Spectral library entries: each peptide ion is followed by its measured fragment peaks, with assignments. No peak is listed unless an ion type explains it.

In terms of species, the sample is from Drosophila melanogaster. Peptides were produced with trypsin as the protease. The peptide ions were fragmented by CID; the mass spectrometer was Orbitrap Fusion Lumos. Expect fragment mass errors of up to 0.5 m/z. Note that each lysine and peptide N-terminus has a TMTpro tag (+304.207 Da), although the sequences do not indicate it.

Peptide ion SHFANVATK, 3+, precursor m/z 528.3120
(374.31 120) "b4++"
(431.44 389) "b5++"
(451.36 198) "y1"
(452.27 33) "y1 isotope"
(480.95 1000) "b6++"
(516.29 590) "b7++"
(522.52 598) "prec-H2O+++"
(552.45 386) "y2"
(553.41 62) "y2 isotope"
(558.00 140) "b8-H2O++"
(567.00 154) "b8++"
(623.46 409) "y3"
(624.41 90) "y3 isotope"
(722.53 51) "y4"
(747.44 37) "b4"
(836.53 53) "y5"
Estimated confidence: near certain

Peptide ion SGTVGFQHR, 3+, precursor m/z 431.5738
(175.09 109) "y1"
(294.26 143) "y4++"
(312.21 256) "y2"
(316.32 165) "b4-H2O++"
(322.73 610) "y5++"
(325.24 34) "b4++"
(344.79 88) "b5-H2O++"
(353.82 144) "b5++"
(372.19 198) "y6++"
(392.18 33) "b1"
(421.28 36) "a2"
(422.53 205) "y7++"
(425.68 665) "prec-H2O+++"
(440.24 363) "y3"
(441.25 53) "y3 isotope"
(532.31 340) "b3-H2O"
(533.25 80) "b3-H2O isotope"
(550.34 815) "b3"
(551.26 138) "b3 isotope"
(559.91 117) "b8++"
(587.28 272) "y4"
(588.27 57) "y4 isotope"
(631.35 34) "b4-H2O"
(644.33 1000) "y5"
(645.31 242) "y5 isotope"
(649.37 302) "b4"
(650.50 57) "b4 isotope"
(706.38 294) "b5"
(707.34 54) "b5 isotope"
(743.32 55) "y6"
(853.37 31) "b6"
Estimated confidence: near certain

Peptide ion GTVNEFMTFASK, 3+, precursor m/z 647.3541
(451.34 1000) "y1"
(452.33 104) "y1 isotope"
(476.93 172) "b6++"
(538.37 668) "y2"
(539.45 177) "y2 isotope"
(542.41 154) "b7++"
(583.90 354) "b8-H2O++"
(591.44 169) "y3-H2O"
(592.76 204) "b8++"
(609.44 462) "y3"
(610.40 86) "y3 isotope"
(657.44 803) "b9-H2O++"
(666.49 312) "b9++"
(701.83 887) "b10++"
(745.30 562) "b11++"
(756.51 62) "y4"
(805.35 123) "b5"
(952.51 75) "b6"
(1083.54 53) "b7"
Estimated confidence: near certain

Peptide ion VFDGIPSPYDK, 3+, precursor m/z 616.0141
(413.97 188) "y4++"
(451.36 33) "y1"
(496.99 223) "y6-H2O++"
(506.03 1000) "y6++"
(510.93 32) "b7++"
(566.38 35) "y2"
(567.28 11) "y2 isotope"
(610.26 32) "prec-H2O+++"
(723.44 33) "b4"
(724.40 16) "b4 isotope"
(826.47 39) "y4"
(827.45 24) "y4 isotope"
(836.51 573) "b5"
(837.46 332) "b5 isotope"
(1010.58 33) "y6"
(1011.53 21) "y6 isotope"
(1020.57 56) "b7"
Estimated confidence: near certain